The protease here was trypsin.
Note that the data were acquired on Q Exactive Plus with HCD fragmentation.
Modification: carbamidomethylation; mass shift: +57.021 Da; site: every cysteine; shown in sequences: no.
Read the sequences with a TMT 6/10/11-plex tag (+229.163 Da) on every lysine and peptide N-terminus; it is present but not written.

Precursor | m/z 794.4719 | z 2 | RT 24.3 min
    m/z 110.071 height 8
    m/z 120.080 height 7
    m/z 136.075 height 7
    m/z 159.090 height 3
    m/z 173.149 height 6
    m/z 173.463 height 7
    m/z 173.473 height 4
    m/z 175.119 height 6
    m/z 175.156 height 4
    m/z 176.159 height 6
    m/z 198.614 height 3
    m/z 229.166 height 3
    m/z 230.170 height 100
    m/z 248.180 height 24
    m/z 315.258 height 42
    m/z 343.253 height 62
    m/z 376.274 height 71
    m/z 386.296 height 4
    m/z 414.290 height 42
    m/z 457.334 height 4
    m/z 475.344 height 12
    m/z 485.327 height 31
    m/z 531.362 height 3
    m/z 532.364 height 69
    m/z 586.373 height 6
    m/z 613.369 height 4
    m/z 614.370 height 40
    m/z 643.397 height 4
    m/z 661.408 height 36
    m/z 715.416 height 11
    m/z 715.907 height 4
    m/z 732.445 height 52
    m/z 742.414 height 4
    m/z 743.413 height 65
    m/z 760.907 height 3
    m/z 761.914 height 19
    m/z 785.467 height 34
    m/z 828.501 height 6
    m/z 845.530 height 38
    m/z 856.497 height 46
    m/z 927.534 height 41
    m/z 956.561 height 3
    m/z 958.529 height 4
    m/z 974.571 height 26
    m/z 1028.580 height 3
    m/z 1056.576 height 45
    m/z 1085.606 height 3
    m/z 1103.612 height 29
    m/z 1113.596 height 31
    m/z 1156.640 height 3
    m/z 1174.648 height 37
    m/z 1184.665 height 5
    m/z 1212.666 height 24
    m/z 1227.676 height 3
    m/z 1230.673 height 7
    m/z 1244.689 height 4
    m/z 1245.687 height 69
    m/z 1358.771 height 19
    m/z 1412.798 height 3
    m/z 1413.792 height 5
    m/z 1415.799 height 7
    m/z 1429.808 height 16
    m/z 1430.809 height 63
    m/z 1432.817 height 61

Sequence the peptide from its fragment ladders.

The neutral mass is 1586.929 Da for the 2+ precursor at m/z 794.4719.

Starting from water plus a proton (19.018), the y series reads from the C-terminus:
y1 376.274: +357.256 = K(+229.16)
y2 475.344: +99.070 = V
y3 532.364: +57.020 = G
y4 661.408: +129.044 = E
y5 732.445: +71.037 = A
y6 845.530: +113.085 = L/I
y7 974.571: +129.041 = E
y8 1103.612: +129.041 = E
y9 1174.648: +71.036 = A
y10 1245.687: +71.039 = A
Step from the last y ion to MH+: 342.25 = L/I with the terminal +229.16

b ladder, starting at 1.007 for a proton, read from the N-terminus:
b1 343.253: +342.246 = L/I with the terminal +229.16
b2 414.290: +71.037 = A
b3 485.327: +71.037 = A
b4 614.370: +129.043 = E
b5 743.413: +129.043 = E
b6 856.497: +113.084 = L/I
b7 927.534: +71.037 = A
b8 1056.576: +129.042 = E
b9 1113.596: +57.020 = G
b10 1212.666: +99.070 = V
From the end of the b ladder to the whole peptide (MH+, less water): 357.26 = K(+229.16)

With a calculated mass of 1586.929 Da, IAAEELAEGVK is the matched peptide. These steps cannot tell L from I.

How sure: 0.99
Matched peaks: y1 = 376.274; y2 = 475.344; y3 = 532.364; y4 = 661.408; y5 = 732.445; y6 = 845.530; y7 = 974.571; y8 = 1103.612; y9 = 1174.648; y10 = 1245.687; b1 = 343.253; b2 = 414.290; b3 = 485.327; b4 = 614.370; b5 = 743.413; b6 = 856.497; b7 = 927.534; b8 = 1056.576; b9 = 1113.596; b10 = 1212.666; y4-H2O = 643.397; y5-NH3 = 715.416; y6-NH3 = 828.501; y7-H2O = 956.561; y8-H2O = 1085.606; y9-H2O = 1156.640; y10-H2O = 1227.676; a1 = 315.258; a2 = 386.296; a3 = 457.334; a4 = 586.373; a8 = 1028.580; a10 = 1184.665; precursor-H2O 2+ = 785.467; whole tag = 230.170